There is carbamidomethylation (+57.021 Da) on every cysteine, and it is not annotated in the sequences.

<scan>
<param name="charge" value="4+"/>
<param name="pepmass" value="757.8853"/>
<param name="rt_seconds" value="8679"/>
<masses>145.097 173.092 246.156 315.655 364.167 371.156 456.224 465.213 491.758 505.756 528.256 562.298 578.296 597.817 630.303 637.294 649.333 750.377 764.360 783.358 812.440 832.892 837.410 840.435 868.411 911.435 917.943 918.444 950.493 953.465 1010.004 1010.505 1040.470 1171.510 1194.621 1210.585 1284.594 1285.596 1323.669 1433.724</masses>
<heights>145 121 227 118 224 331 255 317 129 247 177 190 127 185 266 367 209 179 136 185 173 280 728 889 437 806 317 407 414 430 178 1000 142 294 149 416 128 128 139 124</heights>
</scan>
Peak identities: y3 = 364.167; y4 = 465.213; y5 = 578.296; y6 = 649.333; y7 = 764.360; y9 = 1040.470; y10 = 1171.510; y11 = 1284.594; y14++ = 783.358; y15++ = 832.892; y16++ = 868.411; y17++ = 917.943; y18++ = 953.465; y19++ = 1010.004; b2 = 173.092; b5 = 528.256; b9 = 911.435; b9++ = 456.224; b10 = 1010.505; b10++ = 505.756; b11++ = 562.298; b12 = 1194.621; b12++ = 597.817; a2 = 145.097; y17++ M+1 = 918.444; y11 M+1 = 1285.596
Candidates:
  TAAFHPSQAVIAVAVGSHIMEFDALTGCK 99%
PTMs: only the fixed ones
Elemental formula: C134H210N36O40S2
Theoretical neutral mass: 3027.4946 Da
Precursor error: +5.8 ppm
Explained intensity: 62%
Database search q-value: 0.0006
Cleavage: one end was not made by the enzyme
Residues the ladder does not order: T1-A2, A3-H5, P6-A9, G16-H18, E21-F22, G27-K29

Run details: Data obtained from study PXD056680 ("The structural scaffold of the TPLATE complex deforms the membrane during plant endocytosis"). The sample derives from Arabidopsis thaliana. Proteins were proteolysed with trypsin.